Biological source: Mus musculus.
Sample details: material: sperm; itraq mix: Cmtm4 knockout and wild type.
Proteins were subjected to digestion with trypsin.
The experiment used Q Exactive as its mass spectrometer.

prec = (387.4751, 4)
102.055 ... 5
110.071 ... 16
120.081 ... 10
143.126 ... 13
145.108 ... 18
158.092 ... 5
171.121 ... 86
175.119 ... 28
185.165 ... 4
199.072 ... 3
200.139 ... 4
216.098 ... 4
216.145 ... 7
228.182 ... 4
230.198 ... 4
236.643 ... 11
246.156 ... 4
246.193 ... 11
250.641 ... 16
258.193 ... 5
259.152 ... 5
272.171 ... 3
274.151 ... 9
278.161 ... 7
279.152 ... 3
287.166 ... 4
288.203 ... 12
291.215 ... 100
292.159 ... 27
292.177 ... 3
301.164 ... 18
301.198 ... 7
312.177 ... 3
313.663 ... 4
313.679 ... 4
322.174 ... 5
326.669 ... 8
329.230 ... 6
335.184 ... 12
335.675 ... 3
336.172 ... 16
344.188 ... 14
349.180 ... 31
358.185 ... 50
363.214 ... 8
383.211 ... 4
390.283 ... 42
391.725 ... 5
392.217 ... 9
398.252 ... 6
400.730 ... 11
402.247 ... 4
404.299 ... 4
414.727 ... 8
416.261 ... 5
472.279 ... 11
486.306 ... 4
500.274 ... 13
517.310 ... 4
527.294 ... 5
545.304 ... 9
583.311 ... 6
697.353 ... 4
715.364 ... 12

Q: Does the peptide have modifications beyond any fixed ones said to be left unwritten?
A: Yes. To report: an iTRAQ 4-plex tag on the N-terminus and an iTRAQ 4-plex tag on K11.

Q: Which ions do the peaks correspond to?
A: 291.215 = y1+; 390.283 = y2+; 292.177 = b1+; 363.214 = b2+; 500.274 = b3+; 250.641 = b3++; 301.164 = b4++; 715.364 = b5+; 358.185 = b5++; 414.727 = b6++; 583.311 = b4-H2O+; 292.159 = b4-H2O++; 697.353 = b5-H2O+; 349.180 = b5-H2O++; 472.279 = a3+; 216.098 = internal TN; 102.055 = immonium E; 110.071 = immonium H; 120.081 = immonium F; 145.108 = intact tag

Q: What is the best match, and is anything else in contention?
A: {"[iTRAQ4plex]-FAHTNIESLVK[iTRAQ4plex]": 0.99}

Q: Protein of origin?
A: Protein disulfide-isomerase A3 (Pdia3, P27773), residues 184 to 194.